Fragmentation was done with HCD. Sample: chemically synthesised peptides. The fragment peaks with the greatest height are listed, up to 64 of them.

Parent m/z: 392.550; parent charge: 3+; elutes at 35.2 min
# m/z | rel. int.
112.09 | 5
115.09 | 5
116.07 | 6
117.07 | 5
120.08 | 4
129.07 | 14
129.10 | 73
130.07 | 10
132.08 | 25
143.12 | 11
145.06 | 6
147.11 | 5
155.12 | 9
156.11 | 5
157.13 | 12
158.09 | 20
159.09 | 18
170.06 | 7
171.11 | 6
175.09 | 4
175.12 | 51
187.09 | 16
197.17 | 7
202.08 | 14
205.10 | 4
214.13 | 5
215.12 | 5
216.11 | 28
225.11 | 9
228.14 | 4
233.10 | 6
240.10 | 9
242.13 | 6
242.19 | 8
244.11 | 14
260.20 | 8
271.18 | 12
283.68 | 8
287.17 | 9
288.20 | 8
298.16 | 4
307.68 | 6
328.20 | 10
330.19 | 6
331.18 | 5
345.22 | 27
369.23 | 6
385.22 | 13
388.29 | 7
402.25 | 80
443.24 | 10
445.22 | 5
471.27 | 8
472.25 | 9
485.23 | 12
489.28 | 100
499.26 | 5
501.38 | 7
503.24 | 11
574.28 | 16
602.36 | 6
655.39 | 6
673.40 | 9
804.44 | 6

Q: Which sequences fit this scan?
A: GWKMALSGGLR
Posterior probability: 99%

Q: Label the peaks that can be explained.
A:
  112.09 imm. R-NH3
  117.07 internal-SG-CO
  143.12 internal-GL-CO
  145.06 internal-SG
  158.09 y1-NH3
  159.09 imm. W
  171.11 internal-GL
  175.12 y1
  202.08 internal-SGG
  216.11 a2
  228.14 internal-GGL
  244.11 b2
  271.18 y2-NH3
  288.20 y2
  328.20 y3-NH3
  331.18 internal-KMA
  345.22 y3
  385.22 y4-NH3
  402.25 y4
  471.27 y5-H2O
  472.25 y5-NH3
  485.23 b4-H2O
  489.28 y5
  503.24 b4
  574.28 b5
  602.36 y6
  655.39 y7-H2O
  673.40 y7
  804.44 y8

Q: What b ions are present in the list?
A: b2, b4 and b5.

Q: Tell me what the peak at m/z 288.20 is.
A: The m/z 288.20 peak is y2, meaning the last 2 residues (LR), charge 1+.

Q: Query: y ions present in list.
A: y1, y2, y3, y4, y5, y6, y7 and y8.